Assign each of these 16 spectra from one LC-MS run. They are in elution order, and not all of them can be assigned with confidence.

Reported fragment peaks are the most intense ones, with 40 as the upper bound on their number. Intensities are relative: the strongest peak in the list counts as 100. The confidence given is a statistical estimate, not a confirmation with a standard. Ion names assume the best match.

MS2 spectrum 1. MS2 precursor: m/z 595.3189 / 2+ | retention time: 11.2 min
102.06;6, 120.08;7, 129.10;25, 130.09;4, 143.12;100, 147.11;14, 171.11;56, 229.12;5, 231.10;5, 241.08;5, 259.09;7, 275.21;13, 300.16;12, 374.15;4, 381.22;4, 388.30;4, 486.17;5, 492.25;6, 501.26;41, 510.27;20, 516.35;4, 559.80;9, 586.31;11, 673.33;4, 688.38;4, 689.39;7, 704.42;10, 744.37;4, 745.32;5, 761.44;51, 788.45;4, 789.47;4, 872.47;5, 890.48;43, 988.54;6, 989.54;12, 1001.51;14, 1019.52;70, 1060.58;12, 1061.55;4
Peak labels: y1+ at 147.11 | y2+ at 275.21 | y3+ at 388.30 | y4+ at 516.35 | y6+ at 704.42 | y7+ at 761.44 | y7++ at 381.22 | y8+ at 890.48 | y9+ at 1019.52 | y9++ at 510.27 | y10++ at 559.80 | b2+ at 171.11 | b3+ at 300.16 | y1-H2O+ at 129.10 | y1-NH3+ at 130.09 | y8-H2O+ at 872.47 | y9-H2O+ at 1001.51 | y9-H2O++ at 501.26 | a2+ at 143.12 | parent-H2O++ at 586.31 | internal VE at 229.12 | internal EE-CO at 231.10 | internal EE-H2O at 241.08 | internal EE at 259.09 | internal GGMQ at 374.15 | imm E at 102.06
Proposed peptide: AVEEGGMQIKK
Probability correct: 99%
Modifications: none | Error: +5.0 ppm | Intensity explained: 87%

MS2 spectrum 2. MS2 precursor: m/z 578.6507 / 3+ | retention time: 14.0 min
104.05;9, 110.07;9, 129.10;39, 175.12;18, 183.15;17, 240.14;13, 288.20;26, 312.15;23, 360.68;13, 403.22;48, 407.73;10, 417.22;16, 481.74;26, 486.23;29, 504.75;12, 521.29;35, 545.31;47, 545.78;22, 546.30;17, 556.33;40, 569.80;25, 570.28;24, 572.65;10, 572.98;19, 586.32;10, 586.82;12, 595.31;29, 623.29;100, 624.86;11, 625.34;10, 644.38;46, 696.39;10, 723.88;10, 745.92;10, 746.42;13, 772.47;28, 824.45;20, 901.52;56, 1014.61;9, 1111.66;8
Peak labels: y1+ at 175.12 | y2+ at 288.20 | y5+ at 545.31 | y6+ at 644.38 | y7+ at 772.47 | y8+ at 901.52 | y9+ at 1014.61 | y10+ at 1111.66 | y10++ at 556.33 | y11++ at 624.86 | b4+ at 486.23 | b5+ at 623.29 | b5++ at 312.15 | b6++ at 360.68 | b7++ at 417.22 | b8++ at 481.74 | b9++ at 545.78 | b13++ at 723.88 | b10-H2O++ at 586.32 | parent-H2O+++ at 572.65 | parent-NH3+++ at 572.98 | imm H at 110.07 | b10-H2O++ isotope at 586.82
Proposed peptide: REAEHPIEKVGAELR
Probability correct: 99%
Modifications: none | Error: +4.7 ppm | Intensity explained: 63%

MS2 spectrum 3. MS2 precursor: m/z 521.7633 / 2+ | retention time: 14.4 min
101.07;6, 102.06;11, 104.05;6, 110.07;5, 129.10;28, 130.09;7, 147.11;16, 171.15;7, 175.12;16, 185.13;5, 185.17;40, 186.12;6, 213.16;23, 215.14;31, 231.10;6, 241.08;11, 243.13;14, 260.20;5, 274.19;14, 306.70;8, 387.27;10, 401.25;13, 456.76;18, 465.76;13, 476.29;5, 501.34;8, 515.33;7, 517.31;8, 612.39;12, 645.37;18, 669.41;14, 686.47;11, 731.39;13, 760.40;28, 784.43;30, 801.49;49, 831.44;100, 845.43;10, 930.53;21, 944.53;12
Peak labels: y1+ at 175.12 | y2+ at 274.19 | y3+ at 387.27 | y4+ at 515.33 | y5+ at 612.39 | y5++ at 306.70 | y6+ at 669.41 | y7+ at 784.43 | b2-H2O+ at 241.08 | a1+ at 102.06 | a2+ at 231.10 | imm Q at 101.07
Proposed peptide: EEDGPQIVR
Probability correct: 99%
Modifications: none | Error: +2.8 ppm | Intensity explained: 22%
Probably mixed in: VLADQTQIR (2+, m/z 522.30): b2+ at 213.16 | y4+ at 517.31 | y5+ at 645.37 | y6+ at 760.40 | y7+ at 831.44

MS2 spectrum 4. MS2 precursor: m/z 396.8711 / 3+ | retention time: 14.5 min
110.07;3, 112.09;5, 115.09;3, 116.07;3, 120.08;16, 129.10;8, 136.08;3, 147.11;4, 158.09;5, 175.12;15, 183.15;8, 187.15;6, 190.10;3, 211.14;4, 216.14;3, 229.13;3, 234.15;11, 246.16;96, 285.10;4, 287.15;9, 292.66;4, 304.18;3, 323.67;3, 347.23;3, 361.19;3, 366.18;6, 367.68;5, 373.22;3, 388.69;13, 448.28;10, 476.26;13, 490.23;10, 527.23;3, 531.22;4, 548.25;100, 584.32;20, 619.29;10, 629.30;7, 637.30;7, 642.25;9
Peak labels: y1+ at 147.11 | y2+ at 234.15 | y3+ at 347.23 | y4+ at 448.28 | b2+ at 285.10 | b4+ at 527.23 | b5+ at 642.25 | y1-H2O+ at 129.10 | y2-H2O+ at 216.14 | imm H at 110.07
Proposed peptide: M[Oxidation]HLEDVTISK
Probability correct: 90%
Modifications: oxidation on M1 | Error: +4.9 ppm | Intensity explained: 13%

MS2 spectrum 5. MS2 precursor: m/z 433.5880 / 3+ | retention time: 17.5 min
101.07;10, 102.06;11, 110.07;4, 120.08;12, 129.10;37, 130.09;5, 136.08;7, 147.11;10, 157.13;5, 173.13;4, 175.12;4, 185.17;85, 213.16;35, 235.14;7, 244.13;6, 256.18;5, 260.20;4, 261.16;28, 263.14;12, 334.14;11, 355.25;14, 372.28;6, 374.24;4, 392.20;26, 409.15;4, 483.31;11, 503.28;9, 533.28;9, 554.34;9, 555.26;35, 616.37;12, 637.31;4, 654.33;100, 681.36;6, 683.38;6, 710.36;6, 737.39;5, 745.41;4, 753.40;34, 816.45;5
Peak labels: y1+ at 147.11 | y2+ at 260.20 | y3+ at 374.24 | y4+ at 503.28 | y5+ at 616.37 | y6+ at 745.41 | y7+ at 816.45 | b2+ at 256.18 | b3+ at 355.25 | b4+ at 483.31 | b5+ at 554.34 | b6+ at 683.38 | y1-H2O+ at 129.10 | y1-NH3+ at 130.09 | b2-NH3++ at 120.08 | imm Q at 101.07 | imm E at 102.06
Proposed peptide: RVVQAEIENLK
Probability correct: 99%
Modifications: none | Error: +5.2 ppm | Intensity explained: 28%

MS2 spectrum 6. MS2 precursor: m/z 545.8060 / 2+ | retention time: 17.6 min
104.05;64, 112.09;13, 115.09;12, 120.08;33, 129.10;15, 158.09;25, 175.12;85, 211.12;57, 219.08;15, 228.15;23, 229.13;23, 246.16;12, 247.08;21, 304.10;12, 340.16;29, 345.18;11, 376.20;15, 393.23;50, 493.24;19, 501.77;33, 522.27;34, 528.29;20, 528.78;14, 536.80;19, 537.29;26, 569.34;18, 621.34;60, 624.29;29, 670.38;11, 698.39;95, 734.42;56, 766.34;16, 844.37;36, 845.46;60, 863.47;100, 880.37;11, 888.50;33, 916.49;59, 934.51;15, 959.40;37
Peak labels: y1+ at 175.12 | y2+ at 246.16 | y3+ at 393.23 | y4+ at 522.27 | y5+ at 621.34 | y6+ at 734.42 | y7+ at 863.47 | b2+ at 228.15 | b5+ at 569.34 | b6+ at 698.39 | b7+ at 845.46 | b8+ at 916.49 | y1-NH3+ at 158.09 | y2-NH3+ at 229.13 | y3-NH3+ at 376.20 | y8-NH3++ at 501.77 | b2-NH3+ at 211.12 | b3-NH3+ at 340.16 | a8+ at 888.50 | parent-H2O++ at 536.80 | parent-NH3++ at 537.29 | imm R-NH3 at 112.09 | imm F at 120.08
Proposed peptide: AREIVEFAR
Probability correct: 99%
Modifications: none | Error: +4.0 ppm | Intensity explained: 73%
Probably mixed in: MDGYMMQSK (2+, m/z 545.72): b2+ at 247.08 | b3+ at 304.10 | y4+ at 493.24 | y5+ at 624.29 | y7+ at 844.37 | y8+ at 959.40

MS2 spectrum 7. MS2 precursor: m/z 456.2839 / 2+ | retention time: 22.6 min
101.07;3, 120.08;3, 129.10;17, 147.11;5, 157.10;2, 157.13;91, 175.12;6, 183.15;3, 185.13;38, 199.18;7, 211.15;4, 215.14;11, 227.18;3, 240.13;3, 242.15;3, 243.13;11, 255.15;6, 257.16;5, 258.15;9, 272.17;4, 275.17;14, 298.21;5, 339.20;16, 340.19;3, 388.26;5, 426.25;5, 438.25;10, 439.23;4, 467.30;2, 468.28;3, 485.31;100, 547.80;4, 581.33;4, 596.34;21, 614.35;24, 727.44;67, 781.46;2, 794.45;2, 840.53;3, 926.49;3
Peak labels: y1+ at 147.11 | y2+ at 275.17 | y3+ at 388.26 | y4+ at 485.31 | y5+ at 614.35 | y6+ at 727.44 | y7+ at 840.53 | b2+ at 185.13 | b3+ at 298.21 | y1-H2O+ at 129.10 | y2-H2O+ at 257.16 | y2-NH3+ at 258.15 | y4-H2O+ at 467.30 | y5-H2O+ at 596.34 | a2+ at 157.13 | internal PL-CO at 183.15 | internal LL-CO at 199.18 | internal PL at 211.15 | internal LE-CO at 215.14 | internal LL at 227.18 | internal LQ at 242.15 | internal LE at 243.13 | internal PLQ at 339.20 | internal LEP at 340.19 | imm Q at 101.07
Proposed peptide: ALLEPLQK
Probability correct: 99%
Modifications: none | Error: +4.9 ppm | Intensity explained: 88%

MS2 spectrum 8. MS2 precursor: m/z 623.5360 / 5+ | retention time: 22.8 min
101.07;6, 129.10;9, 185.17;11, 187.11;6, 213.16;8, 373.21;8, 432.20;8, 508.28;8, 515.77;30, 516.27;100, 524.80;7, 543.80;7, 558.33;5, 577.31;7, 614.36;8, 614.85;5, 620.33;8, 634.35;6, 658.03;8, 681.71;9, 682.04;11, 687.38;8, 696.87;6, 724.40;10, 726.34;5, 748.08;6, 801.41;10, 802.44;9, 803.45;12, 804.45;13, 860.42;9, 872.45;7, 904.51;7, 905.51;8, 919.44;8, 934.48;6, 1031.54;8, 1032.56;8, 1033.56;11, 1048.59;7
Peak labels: y3+ at 373.21 | y3++ at 187.11 | y5+ at 558.33 | y6+ at 687.38 | y7+ at 801.41 | y8+ at 872.45 | b6+ at 726.34 | b7++ at 432.20 | b16+++ at 634.35 | b17+++ at 658.03 | b18+++ at 681.71 | b19+++ at 724.40 | b20+++ at 748.08 | y1-H2O+ at 129.10 | imm Q at 101.07
Proposed peptide: REDVPEHVIAREKEVLAAQAANEGKPEK
Probability correct: 90%
Modifications: none | Error: +5.5 ppm | Intensity explained: 25%

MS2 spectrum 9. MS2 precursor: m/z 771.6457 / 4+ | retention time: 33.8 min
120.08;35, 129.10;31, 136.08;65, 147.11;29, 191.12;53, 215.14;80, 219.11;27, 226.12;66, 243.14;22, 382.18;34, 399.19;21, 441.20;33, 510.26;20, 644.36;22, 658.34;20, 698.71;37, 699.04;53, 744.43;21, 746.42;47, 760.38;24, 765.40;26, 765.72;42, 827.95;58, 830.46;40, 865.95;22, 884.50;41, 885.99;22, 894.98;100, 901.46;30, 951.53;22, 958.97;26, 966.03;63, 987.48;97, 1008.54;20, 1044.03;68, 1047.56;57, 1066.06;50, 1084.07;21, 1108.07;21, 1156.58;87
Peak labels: y1+ at 147.11 | y4+ at 510.26 | y15++ at 865.95 | y16++ at 901.46 | y17++ at 958.97 | y18++ at 987.48 | y19++ at 1044.03 | y20++ at 1108.07 | y21++ at 1156.58 | b2+ at 243.14 | y1-H2O+ at 129.10 | b4-H2O+ at 441.20 | a2+ at 215.14 | imm F at 120.08 | imm Y at 136.08
Proposed peptide: ELTDLSLPQIGDAFGGRDHTTVLHAYEK
Probability correct: 90%
Modifications: none | Error: +5.7 ppm | Intensity explained: 40%

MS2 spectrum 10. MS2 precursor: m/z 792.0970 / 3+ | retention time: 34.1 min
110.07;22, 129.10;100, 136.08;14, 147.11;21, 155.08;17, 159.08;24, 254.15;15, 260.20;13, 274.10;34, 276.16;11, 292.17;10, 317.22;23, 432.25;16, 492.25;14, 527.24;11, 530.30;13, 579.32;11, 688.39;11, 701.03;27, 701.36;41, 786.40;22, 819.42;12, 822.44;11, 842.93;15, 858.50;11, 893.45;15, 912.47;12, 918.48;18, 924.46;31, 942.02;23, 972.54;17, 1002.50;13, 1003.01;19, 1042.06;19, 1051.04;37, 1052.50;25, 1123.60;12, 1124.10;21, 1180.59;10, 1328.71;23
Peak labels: y1+ at 147.11 | y2+ at 276.16 | y6+ at 688.39 | y8+ at 858.50 | y9+ at 972.54 | y13+ at 1328.71 | y18++ at 942.02 | y20++ at 1042.06 | y21++ at 1123.60 | b2+ at 292.17 | b4+ at 492.25 | b7+ at 819.42 | b8+ at 918.48 | y1-H2O+ at 129.10 | imm Y at 136.08 | y21++ isotope at 1124.10
Proposed peptide: KYEAPMVVKGADLNGLAELVEK
Probability correct: 99%
Modifications: none | Error: +3.3 ppm | Intensity explained: 41%

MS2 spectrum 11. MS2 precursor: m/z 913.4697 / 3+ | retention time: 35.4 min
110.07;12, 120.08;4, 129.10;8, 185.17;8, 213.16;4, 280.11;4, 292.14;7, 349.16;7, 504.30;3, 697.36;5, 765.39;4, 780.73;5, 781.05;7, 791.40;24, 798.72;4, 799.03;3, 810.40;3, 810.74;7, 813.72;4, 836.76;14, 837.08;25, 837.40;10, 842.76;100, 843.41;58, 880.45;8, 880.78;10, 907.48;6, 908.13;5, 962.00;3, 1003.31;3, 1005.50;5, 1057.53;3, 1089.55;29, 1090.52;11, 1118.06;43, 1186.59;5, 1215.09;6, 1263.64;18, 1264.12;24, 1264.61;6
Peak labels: y11++ at 697.36 | y16++ at 962.00 | y17++ at 1005.50 | y19++ at 1089.55 | y20++ at 1118.06 | y21++ at 1186.59 | y22++ at 1215.09 | y22+++ at 810.40 | y23++ at 1263.64 | y23+++ at 842.76 | y24+++ at 880.45 | b2+ at 213.16 | b5+ at 504.30 | a2+ at 185.17 | parent-H2O+++ at 907.48 | internal PGH at 292.14 | internal PGHG at 349.16 | imm H at 110.07 | imm F at 120.08 | y22+++ isotope at 810.74
Proposed peptide: VLPGHGPASTIGEEARYNPFLNGRW
Probability correct: 90%
Modifications: none | Error: +5.4 ppm | Intensity explained: 55%

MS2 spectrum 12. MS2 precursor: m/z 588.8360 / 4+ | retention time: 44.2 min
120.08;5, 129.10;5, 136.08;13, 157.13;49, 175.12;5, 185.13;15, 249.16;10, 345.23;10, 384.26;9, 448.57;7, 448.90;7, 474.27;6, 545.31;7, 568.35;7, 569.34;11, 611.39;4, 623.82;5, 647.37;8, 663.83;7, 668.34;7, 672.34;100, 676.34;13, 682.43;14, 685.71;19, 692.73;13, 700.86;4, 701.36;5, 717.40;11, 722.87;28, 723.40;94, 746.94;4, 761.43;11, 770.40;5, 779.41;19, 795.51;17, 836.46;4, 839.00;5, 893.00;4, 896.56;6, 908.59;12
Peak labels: y1+ at 175.12 | y3+ at 345.23 | y4+ at 474.27 | y5+ at 545.31 | y6+ at 676.34 | y11++ at 623.82 | y12++ at 672.34 | y12+++ at 448.57 | y13++ at 722.87 | y14++ at 779.41 | y17+++ at 647.37 | y18+++ at 685.71 | y19+++ at 723.40 | b2+ at 185.13 | b5+ at 569.34 | b6+ at 682.43 | b7+ at 795.51 | b8+ at 908.59 | b15++ at 839.00 | y12-NH3++ at 663.83 | y14-H2O++ at 770.40 | a2+ at 157.13 | internal PGRIED at 668.34 | y12+++ isotope at 448.90
Proposed peptide: ALIDRLLLTPGRIEDMAEGLR
Probability correct: 99%
Modifications: none | Error: +6.5 ppm | Intensity explained: 80%

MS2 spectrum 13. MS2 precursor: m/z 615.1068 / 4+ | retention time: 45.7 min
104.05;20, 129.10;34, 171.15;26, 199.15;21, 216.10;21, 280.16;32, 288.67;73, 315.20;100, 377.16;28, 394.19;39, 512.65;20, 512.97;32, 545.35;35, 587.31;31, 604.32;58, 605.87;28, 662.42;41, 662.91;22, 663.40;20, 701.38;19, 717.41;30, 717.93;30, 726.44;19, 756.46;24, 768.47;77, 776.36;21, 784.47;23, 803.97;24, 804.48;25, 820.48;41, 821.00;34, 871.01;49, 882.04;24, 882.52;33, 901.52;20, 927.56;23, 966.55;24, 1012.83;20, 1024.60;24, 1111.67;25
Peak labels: y3+ at 315.20 | y7+ at 756.46 | y10+ at 1111.67 | y11++ at 605.87 | y12++ at 662.42 | y13++ at 726.44 | y15++ at 820.48 | y16++ at 871.01 | y17++ at 927.56 | b3+ at 394.19 | b5+ at 604.32 | b6+ at 717.41 | y1-H2O+ at 129.10 | y13-NH3++ at 717.93 | b3-NH3+ at 377.16 | internal SQ at 216.10
Proposed peptide: QHQPIITTSQLVEIIKEAIPAK
Probability correct: 90%
Modifications: none | Error: -0.9 ppm | Intensity explained: 46%

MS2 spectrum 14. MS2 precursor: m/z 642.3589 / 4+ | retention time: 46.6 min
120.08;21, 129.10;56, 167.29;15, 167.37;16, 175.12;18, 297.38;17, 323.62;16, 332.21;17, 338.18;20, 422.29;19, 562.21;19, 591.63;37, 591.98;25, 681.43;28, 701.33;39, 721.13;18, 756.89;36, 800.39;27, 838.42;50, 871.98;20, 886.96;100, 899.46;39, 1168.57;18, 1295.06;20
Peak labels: y1+ at 175.12 | y2+ at 338.18 | y5+ at 701.33 | y6+ at 800.39 | y7+ at 899.46 | y13++ at 756.89 | y14++ at 838.42 | y15++ at 886.96 | y15+++ at 591.63 | b7+ at 681.43 | b7-H2O++ at 332.21 | internal PYADD at 562.21 | imm F at 120.08
Proposed peptide: AIKAPISLPYADDLAKVVFSEYR
Probability correct: 90%
Modifications: none | Error: +8.6 ppm | Intensity explained: 65%

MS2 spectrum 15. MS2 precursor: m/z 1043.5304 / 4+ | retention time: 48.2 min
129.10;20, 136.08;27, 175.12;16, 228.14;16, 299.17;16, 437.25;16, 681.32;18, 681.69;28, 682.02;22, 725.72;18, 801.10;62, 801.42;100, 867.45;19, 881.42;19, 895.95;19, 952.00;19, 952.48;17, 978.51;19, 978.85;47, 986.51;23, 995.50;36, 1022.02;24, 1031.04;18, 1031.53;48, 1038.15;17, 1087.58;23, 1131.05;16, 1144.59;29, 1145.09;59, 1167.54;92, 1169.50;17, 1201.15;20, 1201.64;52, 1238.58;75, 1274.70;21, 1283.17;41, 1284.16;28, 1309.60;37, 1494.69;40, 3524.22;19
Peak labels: y1+ at 175.12 | y3+ at 437.25 | y5+ at 681.32 | y7+ at 881.42 | y8+ at 995.50 | y10+ at 1167.54 | y11+ at 1238.58 | y12+ at 1309.60 | y14+ at 1494.69 | b16++ at 801.42 | b19++ at 952.00 | b21++ at 1031.04 | b22++ at 1087.58 | b23++ at 1144.59 | b24++ at 1201.15 | b24+++ at 801.10 | b29+++ at 978.51 | b20-H2O++ at 986.51 | b21-H2O++ at 1022.02 | internal IN at 228.14 | internal AIN at 299.17 | imm Y at 136.08 | b29+++ isotope at 978.85 | b23++ isotope at 1145.09
Proposed peptide: VTLVDKAAM[Oxidation]DRSGAVAMGLSAINLYIGQAAGDNTVEDYVR
Probability correct: 90%
Modifications: oxidation on M9 | Error: +4.8 ppm | Intensity explained: 68%

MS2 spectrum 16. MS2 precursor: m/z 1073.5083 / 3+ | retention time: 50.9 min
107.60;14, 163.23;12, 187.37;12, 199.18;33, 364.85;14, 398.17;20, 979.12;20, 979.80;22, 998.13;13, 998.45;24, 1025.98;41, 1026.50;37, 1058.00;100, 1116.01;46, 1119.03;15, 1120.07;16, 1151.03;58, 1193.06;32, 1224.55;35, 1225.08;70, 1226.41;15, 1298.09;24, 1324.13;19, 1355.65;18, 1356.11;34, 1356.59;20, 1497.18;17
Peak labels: y18++ at 1058.00 | y20++ at 1151.03 | y21++ at 1224.55 | y22++ at 1298.09 | a2+ at 199.18 | internal GPQD at 398.17
Proposed peptide: LIGPQDFFADPAFDQARQM[Oxidation]ANEIASYMR
Probability correct: 35%
Lower-ranked matches: LIGPQDFFADPAFDQARQMANEIASYM[Oxidation]R (confidence 25%)
The peaks do not settle the modification site.

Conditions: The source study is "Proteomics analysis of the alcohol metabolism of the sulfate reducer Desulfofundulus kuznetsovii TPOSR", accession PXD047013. Source species: Desulfofundulus sp. TPOSR. Proteins were proteolysed with trypsin. Fragmentation: HCD; instrument: Orbitrap Exploris 480.